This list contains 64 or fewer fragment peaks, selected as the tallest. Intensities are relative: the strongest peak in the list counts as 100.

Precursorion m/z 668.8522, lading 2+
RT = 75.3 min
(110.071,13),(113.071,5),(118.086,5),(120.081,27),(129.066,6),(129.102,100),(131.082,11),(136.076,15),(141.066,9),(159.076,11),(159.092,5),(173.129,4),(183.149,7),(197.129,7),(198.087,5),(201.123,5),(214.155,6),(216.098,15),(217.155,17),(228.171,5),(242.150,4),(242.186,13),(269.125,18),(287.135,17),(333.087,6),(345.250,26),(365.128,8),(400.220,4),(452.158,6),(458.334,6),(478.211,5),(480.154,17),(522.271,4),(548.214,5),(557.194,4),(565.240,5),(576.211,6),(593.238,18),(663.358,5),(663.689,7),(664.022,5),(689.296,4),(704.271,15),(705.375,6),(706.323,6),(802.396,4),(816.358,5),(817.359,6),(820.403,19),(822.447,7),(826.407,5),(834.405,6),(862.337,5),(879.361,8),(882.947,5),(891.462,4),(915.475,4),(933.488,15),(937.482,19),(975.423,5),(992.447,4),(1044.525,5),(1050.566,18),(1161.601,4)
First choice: ASQLDCNFLKVV - very strong, 99%
Modified residues: none
Calculated monoisotopic mass: 1335.6857 Da
Error: +3.1 ppm
Intensity explained: 40%
Precursor neutral mass: 1335.690 Da
Order not shown by the fragments: A1-S2, C6-F8
Peak labels: 118.086 y1, 120.081 immonium F, 131.082 a2, 141.066 b2-H2O, 159.076 b2, 217.155 y2, 269.125 b3-H2O, 287.135 b3, 333.087 int. DCN, 345.250 y3, 365.128 int. CNF, 400.220 b4, 458.334 y4, 478.211 int. CNFL, 480.154 int. DCNF, 822.447 y7, 862.337 b8-NH3, 879.361 b8, 937.482 y8, 975.423 b9-NH3, 992.447 b9, 1050.566 y9, 1161.601 y10-NH3

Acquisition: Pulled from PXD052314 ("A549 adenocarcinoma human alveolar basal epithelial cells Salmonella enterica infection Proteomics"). The study covers Escherichia coli and Homo sapiens. Recorded for this sample: strain: A549; material: cells. Which protease was used? None; the peptides were measured undigested. The peptide ions were fragmented by HCD; the mass spectrometer was Orbitrap Exploris 480.